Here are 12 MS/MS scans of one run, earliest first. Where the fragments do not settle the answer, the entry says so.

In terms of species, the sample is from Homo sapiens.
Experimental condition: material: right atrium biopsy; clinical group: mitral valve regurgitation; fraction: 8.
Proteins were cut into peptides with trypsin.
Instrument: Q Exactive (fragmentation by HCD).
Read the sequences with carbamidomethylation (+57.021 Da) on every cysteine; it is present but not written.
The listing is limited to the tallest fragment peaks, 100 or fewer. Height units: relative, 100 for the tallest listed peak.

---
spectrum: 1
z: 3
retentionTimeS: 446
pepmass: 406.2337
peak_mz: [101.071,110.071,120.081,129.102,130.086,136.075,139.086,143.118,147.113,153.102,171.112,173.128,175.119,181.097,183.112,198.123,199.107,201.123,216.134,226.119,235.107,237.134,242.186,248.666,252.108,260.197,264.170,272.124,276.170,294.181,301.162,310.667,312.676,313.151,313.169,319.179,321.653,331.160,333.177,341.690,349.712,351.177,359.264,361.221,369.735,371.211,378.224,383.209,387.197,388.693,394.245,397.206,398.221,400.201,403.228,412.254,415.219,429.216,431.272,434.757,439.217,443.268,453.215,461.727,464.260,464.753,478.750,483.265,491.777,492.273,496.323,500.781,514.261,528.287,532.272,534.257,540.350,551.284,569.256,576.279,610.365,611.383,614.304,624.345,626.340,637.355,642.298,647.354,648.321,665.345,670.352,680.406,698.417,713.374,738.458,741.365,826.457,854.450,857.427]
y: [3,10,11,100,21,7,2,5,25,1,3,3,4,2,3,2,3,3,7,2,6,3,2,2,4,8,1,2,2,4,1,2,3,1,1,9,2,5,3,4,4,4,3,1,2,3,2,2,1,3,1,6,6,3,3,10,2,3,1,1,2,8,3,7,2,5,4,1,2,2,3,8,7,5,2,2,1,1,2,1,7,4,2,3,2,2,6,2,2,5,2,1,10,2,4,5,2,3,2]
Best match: SKDFKNHVIK as its M+1 isotope
Probability correct: 99%
Elemental formula: C55H90N16O15
Backbone bonds with an ion: 8 of 9
Measured neutral mass: 1215.679 Da (M+1 peak)
Residues the ladder does not order: S1-K2
Fragment annotation:
147.113,y1
260.197,y2
359.264,y3
496.323,y4
248.666,y4^2+
610.365,y5
738.458,y6
369.735,y6^2+
443.268,y7^2+
500.781,y8^2+
216.134,b2
331.160,b3
857.427,b7
429.216,b7^2+
478.750,b8^2+
129.102,y1-H2O
130.086,y1-NH3
242.186,y2-H2O
361.221,y6-NH3^2+
434.757,y7-NH3^2+
491.777,y8-H2O^2+
492.273,y8-NH3^2+
198.123,b2-H2O
199.107,b2-NH3
313.151,b3-H2O
351.177,int. NHV
464.260,int. NHVI
110.071,immonium H
120.081,immonium F

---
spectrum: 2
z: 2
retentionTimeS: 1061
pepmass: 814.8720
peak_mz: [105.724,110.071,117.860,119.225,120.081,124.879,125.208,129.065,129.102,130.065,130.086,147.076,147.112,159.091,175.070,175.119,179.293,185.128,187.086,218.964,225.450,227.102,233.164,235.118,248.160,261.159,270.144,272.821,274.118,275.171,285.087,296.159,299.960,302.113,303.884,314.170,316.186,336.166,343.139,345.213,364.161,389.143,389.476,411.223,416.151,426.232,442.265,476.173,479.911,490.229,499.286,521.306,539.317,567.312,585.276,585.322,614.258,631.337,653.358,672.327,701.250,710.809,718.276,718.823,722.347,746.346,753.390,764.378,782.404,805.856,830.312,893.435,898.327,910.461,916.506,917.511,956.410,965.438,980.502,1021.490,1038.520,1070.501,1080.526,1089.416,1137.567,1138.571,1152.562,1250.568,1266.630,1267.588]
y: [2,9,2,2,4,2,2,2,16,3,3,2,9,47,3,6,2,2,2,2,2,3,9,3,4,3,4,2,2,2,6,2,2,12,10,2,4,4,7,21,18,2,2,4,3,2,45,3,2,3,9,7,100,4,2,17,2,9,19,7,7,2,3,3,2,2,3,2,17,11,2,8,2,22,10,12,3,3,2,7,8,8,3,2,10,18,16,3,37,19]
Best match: SSWDNQQENPPPTK as its M+1 isotope
Probability correct: 99%
Elemental formula: C69H102N20O26
Backbone bonds with an ion: 12 of 13
Measured neutral mass: 1627.729 Da (M+1 peak)
Residues the ladder does not order: none
Fragment annotation:
147.112,y1
248.160,y2
345.213,y3
442.265,y4
539.317,y5
653.358,y6
782.404,y7
910.461,y8
1038.520,y9
1152.562,y10
1267.588,y11
175.070,b2
476.173,b4
718.276,b6
1089.416,b9
129.102,y1-H2O
130.086,y1-NH3
521.306,y5-H2O
893.435,y8-NH3
1021.490,y9-NH3
1250.568,y11-NH3
718.823,y12-NH3^2+
343.139,b3-H2O
701.250,b6-NH3
147.076,a2
805.856,precursor-NH3^2+
274.118,int. SW
296.159,int. PPT
302.113,int. WD
389.143,int. SWD
159.091,immonium W

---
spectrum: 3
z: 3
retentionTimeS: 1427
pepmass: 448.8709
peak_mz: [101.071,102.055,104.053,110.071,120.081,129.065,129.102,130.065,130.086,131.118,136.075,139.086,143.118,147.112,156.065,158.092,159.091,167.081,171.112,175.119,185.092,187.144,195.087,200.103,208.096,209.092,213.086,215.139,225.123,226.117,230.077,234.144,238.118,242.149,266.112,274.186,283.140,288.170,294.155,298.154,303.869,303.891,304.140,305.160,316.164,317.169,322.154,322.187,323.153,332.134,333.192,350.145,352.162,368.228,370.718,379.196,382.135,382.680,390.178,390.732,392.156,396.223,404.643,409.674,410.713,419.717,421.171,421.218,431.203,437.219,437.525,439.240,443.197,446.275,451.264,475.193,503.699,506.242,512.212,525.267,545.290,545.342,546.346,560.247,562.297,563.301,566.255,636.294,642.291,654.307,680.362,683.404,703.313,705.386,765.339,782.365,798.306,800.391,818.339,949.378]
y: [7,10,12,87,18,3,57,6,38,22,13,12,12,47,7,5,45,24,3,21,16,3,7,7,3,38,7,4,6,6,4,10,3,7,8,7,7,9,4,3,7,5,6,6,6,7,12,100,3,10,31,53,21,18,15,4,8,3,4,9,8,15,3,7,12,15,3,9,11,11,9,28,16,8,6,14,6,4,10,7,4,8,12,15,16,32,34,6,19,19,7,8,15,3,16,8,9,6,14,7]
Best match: KN[-17.0265]GLMDHEDFR
Probability correct: 75%
Not ruled out: none of these (prob. 25%)
Measured neutral mass: 1343.591 Da
Fragment annotation:
175.119,y1
322.187,y2
566.255,y4
703.313,y5
352.162,y5^2+
818.339,y6
409.674,y6^2+
949.378,y7
475.193,y7^2+
560.247,y9^2+
226.117,b2
283.140,b3
396.223,b4
642.291,b6
390.178,b7^2+
512.212,b9^2+
158.092,y1-NH3
305.160,y2-NH3
209.092,b2-NH3
266.112,b3-NH3
379.196,b4-NH3
503.699,b9-NH3^2+
368.228,a4
443.197,precursor-NH3^3+
382.135,int. DHE
102.055,immonium E
104.053,immonium M
110.071,immonium H
120.081,immonium F

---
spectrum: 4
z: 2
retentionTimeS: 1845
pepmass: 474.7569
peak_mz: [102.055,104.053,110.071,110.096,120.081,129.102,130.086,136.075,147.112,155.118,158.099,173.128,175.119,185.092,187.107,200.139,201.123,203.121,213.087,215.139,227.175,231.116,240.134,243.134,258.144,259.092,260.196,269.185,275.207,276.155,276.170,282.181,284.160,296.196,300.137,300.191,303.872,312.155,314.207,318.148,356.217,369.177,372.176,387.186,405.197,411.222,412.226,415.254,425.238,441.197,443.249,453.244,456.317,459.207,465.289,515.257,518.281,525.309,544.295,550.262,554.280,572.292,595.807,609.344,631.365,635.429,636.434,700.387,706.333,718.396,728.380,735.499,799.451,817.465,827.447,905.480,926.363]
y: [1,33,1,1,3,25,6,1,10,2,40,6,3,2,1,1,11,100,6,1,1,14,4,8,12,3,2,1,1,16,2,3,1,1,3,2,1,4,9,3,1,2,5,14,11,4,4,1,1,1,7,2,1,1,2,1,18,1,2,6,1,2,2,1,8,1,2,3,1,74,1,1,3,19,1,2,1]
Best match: MVSLLQ[+0.9840]EK
Probability correct: 99%
Elemental formula: C41H73N9O14S
Backbone bonds with an ion: 7 of 7
Measured neutral mass: 947.499 Da
Residues the ladder does not order: none
Fragment annotation:
147.112,y1
276.155,y2
405.197,y3
518.281,y4
631.365,y5
718.396,y6
817.465,y7
231.116,b2
318.148,b3
129.102,y1-H2O
130.086,y1-NH3
258.144,y2-H2O
387.186,y3-H2O
700.387,y6-H2O
799.451,y7-H2O
300.137,b3-H2O
203.121,a2
173.128,int. SL-CO
187.107,int. VS
201.123,int. SL
215.139,int. LQ[+0.9840]-CO
227.175,int. LL
243.134,int. LQ[+0.9840]
259.092,int. Q[+0.9840]E
282.181,int. VSL-H2O
296.196,int. SLL-H2O
300.191,int. VSL
314.207,int. SLL
356.217,int. LLQ[+0.9840]
372.176,int. LQ[+0.9840]E
443.249,int. SLLQ[+0.9840]
102.055,immonium E
104.053,immonium M

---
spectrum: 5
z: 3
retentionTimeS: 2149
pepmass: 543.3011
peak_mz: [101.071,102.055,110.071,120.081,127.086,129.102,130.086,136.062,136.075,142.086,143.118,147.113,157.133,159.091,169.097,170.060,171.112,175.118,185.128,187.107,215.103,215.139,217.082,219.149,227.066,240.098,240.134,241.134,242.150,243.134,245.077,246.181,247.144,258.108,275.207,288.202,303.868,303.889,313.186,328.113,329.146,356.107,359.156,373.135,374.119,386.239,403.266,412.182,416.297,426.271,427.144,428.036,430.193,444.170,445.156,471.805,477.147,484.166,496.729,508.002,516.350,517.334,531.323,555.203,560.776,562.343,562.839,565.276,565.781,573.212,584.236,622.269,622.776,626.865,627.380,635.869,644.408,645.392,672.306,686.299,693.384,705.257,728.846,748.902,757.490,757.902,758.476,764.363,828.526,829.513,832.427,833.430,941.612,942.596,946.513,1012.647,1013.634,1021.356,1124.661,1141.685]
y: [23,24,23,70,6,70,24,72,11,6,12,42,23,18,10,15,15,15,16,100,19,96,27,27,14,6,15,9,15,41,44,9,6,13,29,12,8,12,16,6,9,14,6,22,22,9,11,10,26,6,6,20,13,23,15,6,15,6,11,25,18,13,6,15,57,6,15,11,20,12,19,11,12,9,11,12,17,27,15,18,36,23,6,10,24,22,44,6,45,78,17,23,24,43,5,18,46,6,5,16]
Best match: IEDEQALAIQ[+0.9840]LQKK
Probability correct: 90%
Elemental formula: C71H122N18O25
Backbone bonds with an ion: 13 of 13
Measured neutral mass: 1626.881 Da
Residues the ladder does not order: none
Fragment annotation:
147.113,y1
275.207,y2
403.266,y3
516.350,y4
645.392,y5
758.476,y6
829.513,y7
942.596,y8
471.805,y8^2+
1013.634,y9
1141.685,y10
635.869,y11^2+
693.384,y12^2+
757.902,y13^2+
243.134,b2
686.299,b6
129.102,y1-H2O
130.086,y1-NH3
386.239,y3-NH3
1124.661,y10-NH3
562.839,y10-NH3^2+
626.865,y11-H2O^2+
748.902,y13-H2O^2+
215.139,a2
313.186,int. QAL
329.146,int. EQA
356.107,int. EDE-H2O
373.135,int. DEQ
374.119,int. EDE
444.170,int. DEQA
101.071,immonium Q
102.055,immonium E

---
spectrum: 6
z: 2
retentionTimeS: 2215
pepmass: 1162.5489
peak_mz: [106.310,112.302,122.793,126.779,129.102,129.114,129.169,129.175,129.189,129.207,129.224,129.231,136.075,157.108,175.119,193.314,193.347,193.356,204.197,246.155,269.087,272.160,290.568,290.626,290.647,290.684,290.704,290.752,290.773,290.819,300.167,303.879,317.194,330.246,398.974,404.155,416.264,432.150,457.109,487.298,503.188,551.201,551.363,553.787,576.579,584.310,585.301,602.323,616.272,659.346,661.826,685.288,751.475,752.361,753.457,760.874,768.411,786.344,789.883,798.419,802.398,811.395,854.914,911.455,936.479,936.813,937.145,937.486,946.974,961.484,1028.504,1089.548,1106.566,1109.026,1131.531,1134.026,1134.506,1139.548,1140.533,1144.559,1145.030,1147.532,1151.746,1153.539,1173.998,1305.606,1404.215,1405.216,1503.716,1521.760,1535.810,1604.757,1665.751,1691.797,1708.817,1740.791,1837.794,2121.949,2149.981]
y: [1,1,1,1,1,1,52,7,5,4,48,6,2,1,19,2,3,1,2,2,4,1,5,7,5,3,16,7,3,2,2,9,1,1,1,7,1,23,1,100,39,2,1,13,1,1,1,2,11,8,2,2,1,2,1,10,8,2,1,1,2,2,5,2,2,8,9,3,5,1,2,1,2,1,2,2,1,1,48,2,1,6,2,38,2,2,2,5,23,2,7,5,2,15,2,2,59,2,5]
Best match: N[-17.0265]NGYAISTPTSEQYRGDGIAAR
Probability correct: 35%
Not ruled out: NN[-17.0265]GYAISTPTSEQYRGDGIAAR (prob. 35%); none of these (prob. 30%)
Measured neutral mass: 2323.083 Da
Fragment annotation (best match):
175.119,y1
246.155,y2
317.194,y3
487.298,y5
602.323,y6
659.346,y7
1106.566,y10
661.826,y12^2+
760.874,y14^2+
811.395,y15^2+
1708.817,y16
854.914,y16^2+
911.455,y17^2+
946.974,y18^2+
1028.504,y19^2+
269.087,b3
432.150,b4
503.188,b5
616.272,b6
1665.751,b15
1837.794,b17
2149.981,b21
157.108,y1-H2O
300.167,y3-NH3
584.310,y6-H2O
585.301,y6-NH3
798.419,y8-NH3
961.484,y9-NH3
1089.548,y10-NH3
1305.606,y12-NH3
1503.716,y14-NH3
752.361,y14-NH3^2+
1604.757,y15-NH3
802.398,y15-H2O^2+
1691.797,y16-NH3
685.288,b7-H2O
786.344,b8-H2O
404.155,a4
1153.539,precursor-H2O^2+
272.160,int. AIS
129.114,immonium R
136.075,immonium Y

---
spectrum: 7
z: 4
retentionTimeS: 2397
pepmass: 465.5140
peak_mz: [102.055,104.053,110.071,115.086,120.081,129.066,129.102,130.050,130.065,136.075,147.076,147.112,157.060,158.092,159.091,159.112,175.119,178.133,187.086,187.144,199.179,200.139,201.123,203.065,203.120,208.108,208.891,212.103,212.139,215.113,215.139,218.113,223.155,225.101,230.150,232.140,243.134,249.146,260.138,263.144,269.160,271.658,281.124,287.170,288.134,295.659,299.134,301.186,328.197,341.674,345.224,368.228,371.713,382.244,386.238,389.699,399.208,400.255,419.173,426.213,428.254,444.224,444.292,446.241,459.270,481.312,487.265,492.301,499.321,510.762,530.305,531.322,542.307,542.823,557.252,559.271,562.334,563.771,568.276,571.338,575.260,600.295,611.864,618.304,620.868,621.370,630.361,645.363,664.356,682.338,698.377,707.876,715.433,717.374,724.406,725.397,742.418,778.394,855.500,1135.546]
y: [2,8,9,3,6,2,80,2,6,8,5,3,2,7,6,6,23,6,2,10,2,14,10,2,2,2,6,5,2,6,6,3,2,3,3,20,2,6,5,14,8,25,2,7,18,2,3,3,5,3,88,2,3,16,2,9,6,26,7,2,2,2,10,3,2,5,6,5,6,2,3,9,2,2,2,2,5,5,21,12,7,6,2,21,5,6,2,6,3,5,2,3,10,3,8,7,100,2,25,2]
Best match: AKTWMVGTKLPNSVLGR as its M+1 isotope
Probability correct: 99%
Elemental formula: C83H140N24O22S
Backbone bonds with an ion: 15 of 16
Measured neutral mass: 1858.027 Da (M+1 peak)
Residues the ladder does not order: A1-K2
Fragment annotation:
175.119,y1
232.140,y2
345.224,y3
444.292,y4
531.322,y5
645.363,y6
742.418,y7
371.713,y7^2+
855.500,y8
428.254,y8^2+
492.301,y9^2+
542.823,y10^2+
571.338,y11^2+
620.868,y12^2+
200.139,b2
301.186,b3
487.265,b4
618.304,b5
717.374,b6
664.356,b12^2+
707.876,b13^2+
158.092,y1-NH3
215.113,y2-NH3
328.197,y3-NH3
724.406,y7-H2O
725.397,y7-NH3
562.334,y11-H2O^2+
611.864,y12-H2O^2+
600.295,b5-H2O
459.270,a4
212.103,int. PN
212.139,int. KT-H2O
230.150,int. KT
260.138,int. TW-CO
269.160,int. GTK-H2O
281.124,int. PNS-H2O
287.170,int. GTK
288.134,int. TW
299.134,int. PNS
386.238,int. VGTK
400.255,int. GTKL
419.173,int. TWM
104.053,immonium M
159.091,immonium W
621.370,y12^2+ M+1

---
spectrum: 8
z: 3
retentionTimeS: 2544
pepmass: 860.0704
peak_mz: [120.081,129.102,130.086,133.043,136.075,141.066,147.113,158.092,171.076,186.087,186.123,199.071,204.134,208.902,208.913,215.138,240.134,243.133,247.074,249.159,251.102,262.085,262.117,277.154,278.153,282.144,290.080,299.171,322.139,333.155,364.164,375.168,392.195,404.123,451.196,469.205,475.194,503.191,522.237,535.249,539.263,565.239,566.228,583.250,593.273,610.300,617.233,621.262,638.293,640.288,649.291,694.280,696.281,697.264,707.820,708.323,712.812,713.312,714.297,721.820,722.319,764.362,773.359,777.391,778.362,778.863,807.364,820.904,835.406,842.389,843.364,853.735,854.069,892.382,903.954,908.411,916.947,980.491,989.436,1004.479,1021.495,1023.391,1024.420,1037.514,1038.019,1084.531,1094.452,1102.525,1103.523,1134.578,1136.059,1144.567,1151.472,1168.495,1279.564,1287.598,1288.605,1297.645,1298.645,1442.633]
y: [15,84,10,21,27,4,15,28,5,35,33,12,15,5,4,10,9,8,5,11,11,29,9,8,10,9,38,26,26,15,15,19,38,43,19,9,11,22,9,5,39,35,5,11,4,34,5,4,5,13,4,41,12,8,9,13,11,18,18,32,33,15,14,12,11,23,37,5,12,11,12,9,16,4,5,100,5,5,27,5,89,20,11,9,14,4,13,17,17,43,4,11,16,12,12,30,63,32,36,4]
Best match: CENVNKYDAGKYILTLENSCGK as its M+2 isotope
Probability correct: 90%
Elemental formula: C109H174N30O38S2
Backbone bonds with an ion: 16 of 21
Measured neutral mass: 2577.189 Da (M+2 peak)
Residues the ladder does not order: C1-E2, K6-A9, L14-T15
Fragment annotation:
147.113,y1
204.134,y2
364.164,y3
451.196,y4
565.239,y5
694.280,y6
807.364,y7
1021.495,y9
1134.578,y10
1297.645,y11
980.491,y17^2+
1037.514,y18^2+
290.080,b2
404.123,b3
503.191,b4
617.233,b5
1094.452,b9
1151.472,b10
1279.564,b11
640.288,b11^2+
1442.633,b12
721.820,b12^2+
778.362,b13^2+
129.102,y1-H2O
130.086,y1-NH3
186.123,y2-H2O
712.812,b12-H2O^2+
713.312,b12-NH3^2+
133.043,a1
262.085,a2
475.194,a4
853.735,precursor-NH3^3+
1288.605,precursor^2+
215.138,int. LT
243.133,int. LE
249.159,int. YI-CO
277.154,int. YI
136.075,immonium Y
722.319,b12^2+ M+1
778.863,b13^2+ M+1
854.069,precursor-NH3^3+ M+1
1038.019,y18^2+ M+1
1298.645,y11 M+1

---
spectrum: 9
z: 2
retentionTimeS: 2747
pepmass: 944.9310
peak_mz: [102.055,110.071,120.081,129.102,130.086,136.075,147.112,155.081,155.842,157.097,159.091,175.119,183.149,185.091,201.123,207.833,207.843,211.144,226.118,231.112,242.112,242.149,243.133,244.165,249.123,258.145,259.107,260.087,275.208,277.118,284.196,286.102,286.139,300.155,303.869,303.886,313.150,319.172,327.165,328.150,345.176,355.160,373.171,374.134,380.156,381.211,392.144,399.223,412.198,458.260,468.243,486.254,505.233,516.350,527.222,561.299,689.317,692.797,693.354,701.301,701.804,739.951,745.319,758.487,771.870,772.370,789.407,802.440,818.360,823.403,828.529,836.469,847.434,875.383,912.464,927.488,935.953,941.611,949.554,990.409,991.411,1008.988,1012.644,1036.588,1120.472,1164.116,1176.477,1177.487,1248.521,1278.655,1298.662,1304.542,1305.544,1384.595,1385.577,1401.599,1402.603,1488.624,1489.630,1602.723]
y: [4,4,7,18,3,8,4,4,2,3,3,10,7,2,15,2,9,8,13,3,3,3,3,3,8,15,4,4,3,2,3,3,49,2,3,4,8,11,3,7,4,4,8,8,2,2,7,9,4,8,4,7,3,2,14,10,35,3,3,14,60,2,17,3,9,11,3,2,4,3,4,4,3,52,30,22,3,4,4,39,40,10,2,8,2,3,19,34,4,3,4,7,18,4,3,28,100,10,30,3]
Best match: DGLLSPGAWN[+0.9840]GEPSGEGSR as its M+2 isotope
Probability correct: 90%
Elemental formula: C79H119N23O31
Backbone bonds with an ion: 12 of 18
Measured neutral mass: 1887.847 Da (M+2 peak)
Residues the ladder does not order: D1-L3, G7-A8, P13-S14, G15-E16, G17-S18
Fragment annotation:
175.119,y1
319.172,y3
505.233,y5
689.317,y7
818.360,y8
875.383,y9
990.409,y10
1176.477,y11
1304.542,y13
1401.599,y14
701.301,y14^2+
1488.624,y15
286.139,b3
399.223,b4
486.254,b5
381.211,b4-H2O
468.243,b5-H2O
693.354,b8-H2O
258.145,a3
458.260,a5
226.118,int. PGA
242.112,int. SPG
284.196,int. GLL
313.150,int. SPGA
412.198,int. PGAW
527.222,int. PGAWN[+0.9840]
102.055,immonium E
159.091,immonium W
701.804,y14^2+ M+1
991.411,y10 M+1
1177.487,y11 M+1
1305.544,y13 M+1
1402.603,y14 M+1
1489.630,y15 M+1

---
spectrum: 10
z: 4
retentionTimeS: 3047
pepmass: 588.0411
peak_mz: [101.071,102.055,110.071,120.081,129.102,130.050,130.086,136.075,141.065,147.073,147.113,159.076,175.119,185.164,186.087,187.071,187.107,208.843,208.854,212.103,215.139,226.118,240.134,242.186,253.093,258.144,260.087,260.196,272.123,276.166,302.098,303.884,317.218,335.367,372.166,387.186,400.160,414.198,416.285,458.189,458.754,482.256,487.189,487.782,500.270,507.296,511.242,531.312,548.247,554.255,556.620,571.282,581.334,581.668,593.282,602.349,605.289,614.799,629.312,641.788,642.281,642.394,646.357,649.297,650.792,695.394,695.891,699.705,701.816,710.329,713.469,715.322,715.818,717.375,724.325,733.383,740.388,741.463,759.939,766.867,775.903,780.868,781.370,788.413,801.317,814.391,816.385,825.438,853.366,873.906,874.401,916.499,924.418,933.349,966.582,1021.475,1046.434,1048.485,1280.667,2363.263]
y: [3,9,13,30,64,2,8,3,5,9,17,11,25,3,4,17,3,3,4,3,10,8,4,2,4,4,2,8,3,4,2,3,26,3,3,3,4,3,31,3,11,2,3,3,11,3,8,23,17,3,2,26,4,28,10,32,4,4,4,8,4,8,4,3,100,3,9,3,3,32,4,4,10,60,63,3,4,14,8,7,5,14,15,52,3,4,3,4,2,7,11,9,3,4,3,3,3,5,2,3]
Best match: KEELEGQSFHDFIADADVGLK as its M+1 isotope
Probability correct: 99%
Elemental formula: C104H158N26O36
Backbone bonds with an ion: 17 of 20
Measured neutral mass: 2348.135 Da (M+1 peak)
Residues the ladder does not order: K1-E2, G6-Q7, S8-F9
Fragment annotation:
147.113,y1
260.196,y2
317.218,y3
416.285,y4
531.312,y5
602.349,y6
717.375,y7
788.413,y8
258.144,b2
387.186,b3
500.270,b4
629.312,b5
814.391,b7
1048.485,b9
593.282,b10^2+
650.792,b11^2+
724.325,b12^2+
780.868,b13^2+
816.385,b14^2+
873.906,b15^2+
129.102,y1-H2O
130.086,y1-NH3
242.186,y2-H2O
240.134,b2-H2O
482.256,b4-H2O
641.788,b11-H2O^2+
642.281,b11-NH3^2+
715.322,b12-H2O^2+
715.818,b12-NH3^2+
159.076,int. EG-CO
186.087,int. GQ
187.071,int. EG
253.093,int. HD
272.123,int. DVG
302.098,int. DAD
372.166,int. SFH
400.160,int. FHD
487.189,int. SFHD
101.071,immonium Q
102.055,immonium E
110.071,immonium H
120.081,immonium F
781.370,b13^2+ M+1
874.401,b15^2+ M+1

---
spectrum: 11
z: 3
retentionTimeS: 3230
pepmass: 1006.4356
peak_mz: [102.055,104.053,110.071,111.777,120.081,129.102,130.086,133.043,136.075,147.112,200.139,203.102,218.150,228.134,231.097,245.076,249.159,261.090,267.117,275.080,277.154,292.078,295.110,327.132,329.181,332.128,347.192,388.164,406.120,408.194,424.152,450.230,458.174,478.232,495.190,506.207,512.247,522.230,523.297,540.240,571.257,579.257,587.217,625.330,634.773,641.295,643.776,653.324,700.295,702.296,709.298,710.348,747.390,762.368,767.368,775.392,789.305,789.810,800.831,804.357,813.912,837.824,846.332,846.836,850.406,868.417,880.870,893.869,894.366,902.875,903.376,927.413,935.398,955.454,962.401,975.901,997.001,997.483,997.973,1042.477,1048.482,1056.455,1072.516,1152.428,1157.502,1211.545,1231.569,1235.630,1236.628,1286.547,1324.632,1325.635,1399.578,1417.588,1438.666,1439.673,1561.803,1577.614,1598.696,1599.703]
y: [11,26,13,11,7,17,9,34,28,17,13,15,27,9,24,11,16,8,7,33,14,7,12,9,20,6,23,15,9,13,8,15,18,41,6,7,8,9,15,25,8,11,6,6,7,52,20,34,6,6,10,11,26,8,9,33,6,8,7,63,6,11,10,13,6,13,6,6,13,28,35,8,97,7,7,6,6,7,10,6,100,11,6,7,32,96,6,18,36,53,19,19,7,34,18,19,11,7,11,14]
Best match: TEATHIGGTSSDEMCNLYIMYYMEAK as its M+2 isotope
Probability correct: 99%
Elemental formula: C128H195N31O45S4
Backbone bonds with an ion: 22 of 25
Measured neutral mass: 3016.285 Da (M+2 peak)
Residues the ladder does not order: T1-E2, A3-H5
Fragment annotation:
147.112,y1
218.150,y2
347.192,y3
478.232,y4
641.295,y5
804.357,y6
935.398,y7
1048.482,y8
1211.545,y9
1324.632,y10
1438.666,y11
1598.696,y12
231.097,b2
540.240,b5
653.324,b6
710.348,b7
767.368,b8
868.417,b9
955.454,b10
1042.477,b11
1157.502,b12
579.257,b12^2+
1286.547,b13
643.776,b13^2+
1417.588,b14
709.298,b14^2+
1577.614,b15
789.305,b15^2+
846.332,b16^2+
902.875,b17^2+
1399.578,b24^2+
129.102,y1-H2O
130.086,y1-NH3
200.139,y2-H2O
329.181,y3-H2O
522.230,b5-H2O
850.406,b9-H2O
634.773,b13-H2O^2+
700.295,b14-H2O^2+
837.824,b16-NH3^2+
893.869,b17-H2O^2+
894.366,b17-NH3^2+
975.901,b18-NH3^2+
203.102,a2
512.247,a5
625.330,a6
228.134,int. NL
245.076,int. DE
249.159,int. LY-CO
261.090,int. EM
267.117,int. MY-CO
275.080,int. CN
277.154,int. LY
292.078,int. MC
295.110,int. MY
327.132,int. YY
332.128,int. MEA
388.164,int. CNL
406.120,int. MCN
408.194,int. YIM
424.152,int. YME
458.174,int. MYY
495.190,int. YMEA
571.257,int. YIMY
587.217,int. YYME
102.055,immonium E
104.053,immonium M
110.071,immonium H
133.043,immonium C(cam)
136.075,immonium Y
789.810,b15^2+ M+1
846.836,b16^2+ M+1
903.376,b17^2+ M+1
1325.635,y10 M+1
1439.673,y11 M+1
1599.703,y12 M+1

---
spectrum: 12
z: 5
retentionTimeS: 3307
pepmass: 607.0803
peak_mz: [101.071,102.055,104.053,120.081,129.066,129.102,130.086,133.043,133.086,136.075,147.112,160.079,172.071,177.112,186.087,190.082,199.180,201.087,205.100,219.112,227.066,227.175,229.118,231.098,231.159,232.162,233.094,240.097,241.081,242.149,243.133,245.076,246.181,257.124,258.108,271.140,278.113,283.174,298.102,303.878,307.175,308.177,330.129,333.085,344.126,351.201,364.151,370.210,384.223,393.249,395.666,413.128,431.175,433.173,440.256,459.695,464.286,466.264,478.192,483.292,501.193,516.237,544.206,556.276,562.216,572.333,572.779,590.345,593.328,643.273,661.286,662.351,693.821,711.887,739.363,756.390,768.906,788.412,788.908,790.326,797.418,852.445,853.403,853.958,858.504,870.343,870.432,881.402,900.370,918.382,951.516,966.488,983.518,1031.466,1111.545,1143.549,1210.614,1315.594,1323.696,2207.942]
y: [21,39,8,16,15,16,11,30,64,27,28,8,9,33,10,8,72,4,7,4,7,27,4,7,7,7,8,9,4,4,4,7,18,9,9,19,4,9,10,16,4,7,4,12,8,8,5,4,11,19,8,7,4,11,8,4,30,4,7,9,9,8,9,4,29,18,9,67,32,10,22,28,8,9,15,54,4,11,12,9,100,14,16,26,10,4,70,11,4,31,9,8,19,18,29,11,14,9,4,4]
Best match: MTEAEVEQLLAGQEDAN[+0.9840]GCINYEAFVK as its M+1 isotope
Probability correct: 90%
Elemental formula: C129H200N32O48S2
Backbone bonds with an ion: 18 of 26
Measured neutral mass: 3030.365 Da (M+1 peak)
Residues the ladder does not order: M1-T2, E3-A4, L10-D15, N17-G18
Fragment annotation:
147.112,y1
246.181,y2
393.249,y3
464.286,y4
593.328,y5
756.390,y6
870.432,y7
983.518,y8
1143.549,y9
1315.594,y11
693.821,y12^2+
233.094,b2
433.173,b4
562.216,b5
661.286,b6
790.326,b7
918.382,b8
1031.466,b9
129.102,y1-H2O
130.086,y1-NH3
739.363,y6-NH3
853.403,y7-NH3
966.488,y8-NH3
344.126,b3-H2O
544.206,b5-H2O
643.273,b6-H2O
900.370,b8-H2O
205.100,a2
242.149,int. LAG
257.124,int. AGQ
330.129,int. EAE
333.085,int. N[+0.9840]GC
364.151,int. YEA
370.210,int. LAGQ
431.175,int. TEAE
478.192,int. NYEA
101.071,immonium Q
102.055,immonium E
104.053,immonium M
120.081,immonium F
133.043,immonium C(cam)
136.075,immonium Y